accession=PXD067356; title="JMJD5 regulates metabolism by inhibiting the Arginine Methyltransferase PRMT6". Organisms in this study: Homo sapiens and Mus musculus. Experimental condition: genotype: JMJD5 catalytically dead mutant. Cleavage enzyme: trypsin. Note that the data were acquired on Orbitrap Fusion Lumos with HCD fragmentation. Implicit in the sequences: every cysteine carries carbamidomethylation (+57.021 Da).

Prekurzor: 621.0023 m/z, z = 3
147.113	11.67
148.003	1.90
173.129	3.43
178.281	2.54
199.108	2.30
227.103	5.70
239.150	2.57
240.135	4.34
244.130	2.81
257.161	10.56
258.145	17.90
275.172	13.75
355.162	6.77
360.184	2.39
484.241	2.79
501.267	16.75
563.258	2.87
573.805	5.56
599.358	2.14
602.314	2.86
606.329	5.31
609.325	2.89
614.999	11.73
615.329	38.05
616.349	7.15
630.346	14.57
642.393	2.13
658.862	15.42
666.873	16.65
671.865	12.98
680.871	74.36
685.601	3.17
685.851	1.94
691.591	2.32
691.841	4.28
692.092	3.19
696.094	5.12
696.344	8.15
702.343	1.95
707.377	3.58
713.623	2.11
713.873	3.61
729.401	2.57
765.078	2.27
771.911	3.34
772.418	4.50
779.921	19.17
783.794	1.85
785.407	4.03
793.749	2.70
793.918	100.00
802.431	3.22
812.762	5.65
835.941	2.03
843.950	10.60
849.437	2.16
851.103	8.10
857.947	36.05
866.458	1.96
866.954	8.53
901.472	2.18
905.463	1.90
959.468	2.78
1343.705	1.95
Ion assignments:
y1 147.113
y2 275.172
y4 501.267
y5 602.314
y7 772.418
b4 563.258
b5++ 360.184
b10++ 573.805
b11++ 630.346
b12++ 680.871
b13++ 729.401
b14++ 793.918
b15++ 857.947
y2-H2O 257.161
y2-NH3 258.145
y4-NH3 484.241
y15-H2O++ 843.950
b7-H2O 901.472
b8-NH3 959.468
b12-NH3 1343.705
b12-H2O++ 671.865
b14-NH3++ 785.407
b15-NH3++ 849.437
precursor-H2O+++ 614.999
precursor-NH3+++ 615.329
int TP 199.108
int PE 227.103
int PEQ 355.162
Peptide candidates:
- RYNERISGLGLTPEQK: 0.99
Calculated monoisotopic mass: 1859.9854 Da; Mass error: -0.2 ppm; Matched intensity: 71%; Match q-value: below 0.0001; Organism: Homo sapiens; Residues whose order the peaks leave open: R1-E4, I6-L9